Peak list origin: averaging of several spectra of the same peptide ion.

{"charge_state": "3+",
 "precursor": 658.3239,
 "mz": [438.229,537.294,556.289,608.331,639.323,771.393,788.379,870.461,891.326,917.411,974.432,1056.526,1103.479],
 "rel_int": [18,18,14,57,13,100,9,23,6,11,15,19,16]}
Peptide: IVDVETMEGEVYAVYQK (0.99)
PTMs: none | Formula: C88H137N19O30S | Bonds covered: 9 of 16 | Stretches of unproven order: I1-E5, T6-M7, Y15-K17
Peak identities: 771.393 is y6, 608.331 is y5, 870.461 is y7, 1056.526 is y9, 438.229 is y3, 537.294 is y4, 1103.479 is b10, 974.432 is b9, 556.289 is b5, 639.323 is b6-18, 917.411 is b8, 788.379 is b7

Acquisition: Source organism: Zea mays. The spectra were recorded with CID fragmentation.